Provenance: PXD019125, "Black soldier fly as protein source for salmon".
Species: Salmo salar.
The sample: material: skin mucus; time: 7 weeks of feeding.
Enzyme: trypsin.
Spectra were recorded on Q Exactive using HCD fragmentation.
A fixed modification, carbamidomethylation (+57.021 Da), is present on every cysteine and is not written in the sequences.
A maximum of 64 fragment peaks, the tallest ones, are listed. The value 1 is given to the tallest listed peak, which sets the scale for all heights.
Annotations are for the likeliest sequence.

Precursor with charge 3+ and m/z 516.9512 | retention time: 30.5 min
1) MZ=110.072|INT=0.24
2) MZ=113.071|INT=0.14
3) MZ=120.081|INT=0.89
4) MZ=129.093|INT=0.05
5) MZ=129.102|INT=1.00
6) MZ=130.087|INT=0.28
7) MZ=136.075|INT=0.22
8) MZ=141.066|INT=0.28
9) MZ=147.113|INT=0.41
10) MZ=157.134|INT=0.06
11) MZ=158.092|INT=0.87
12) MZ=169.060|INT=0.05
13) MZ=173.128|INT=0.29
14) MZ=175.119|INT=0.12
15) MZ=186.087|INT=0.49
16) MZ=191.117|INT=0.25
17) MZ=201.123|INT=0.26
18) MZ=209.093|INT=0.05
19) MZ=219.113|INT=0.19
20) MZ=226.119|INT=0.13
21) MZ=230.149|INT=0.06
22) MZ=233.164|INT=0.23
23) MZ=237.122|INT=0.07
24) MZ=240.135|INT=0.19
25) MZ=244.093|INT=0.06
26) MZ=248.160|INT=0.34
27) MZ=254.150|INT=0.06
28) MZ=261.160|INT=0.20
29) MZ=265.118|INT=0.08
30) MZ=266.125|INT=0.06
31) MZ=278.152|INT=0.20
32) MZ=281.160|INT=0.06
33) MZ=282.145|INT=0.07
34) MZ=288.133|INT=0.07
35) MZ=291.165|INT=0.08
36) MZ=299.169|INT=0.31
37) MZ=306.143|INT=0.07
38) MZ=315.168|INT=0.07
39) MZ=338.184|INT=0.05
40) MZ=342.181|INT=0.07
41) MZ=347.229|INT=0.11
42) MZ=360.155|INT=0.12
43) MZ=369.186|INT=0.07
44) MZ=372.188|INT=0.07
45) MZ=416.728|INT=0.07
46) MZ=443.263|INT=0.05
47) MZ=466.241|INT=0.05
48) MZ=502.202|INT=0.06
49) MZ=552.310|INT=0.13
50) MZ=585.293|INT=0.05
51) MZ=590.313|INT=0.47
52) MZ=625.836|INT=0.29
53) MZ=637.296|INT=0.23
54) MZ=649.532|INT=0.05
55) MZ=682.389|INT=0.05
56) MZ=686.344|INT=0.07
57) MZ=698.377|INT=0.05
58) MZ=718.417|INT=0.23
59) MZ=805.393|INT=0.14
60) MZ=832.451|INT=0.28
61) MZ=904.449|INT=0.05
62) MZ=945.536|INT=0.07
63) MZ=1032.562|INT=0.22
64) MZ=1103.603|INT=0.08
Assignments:
147.113,y1
248.160,y2
347.229,y3
590.313,y6
718.417,y7
832.451,y8
416.728,y8^2
945.536,y9
1032.562,y10
1103.603,y11
552.310,y11^2
625.836,y12^2
682.389,y13^2
186.087,b2
299.169,b3
129.102,y1-18
130.087,y1-17
230.149,y2-18
169.060,b2-17
281.160,b3-18
282.145,b3-17
158.092,a2
173.128,int. SL-28
191.117,int. FA-28
201.123,int. SL
219.113,int. FA
233.164,int. LF-28
244.093,int. GAD
261.160,int. LF
288.133,int. FAS-18
306.143,int. FAS
315.168,int. SLN
372.188,int. KGAD
443.263,int. SLNK
120.081,imm F
Ranked matches:
  NALFASLNKGADVTK - very high
PTMs: none
Chemical formula: C68H113N19O22
Theoretical neutral mass: 1547.8308 Da
Error: +0.7 ppm
Matched intensity: 74%
Bonds covered: 11 of 14
Source protein: Adenylyl cyclase-associated protein (CAP1, B5X2E1)
Precursor neutral mass: 1547.832 Da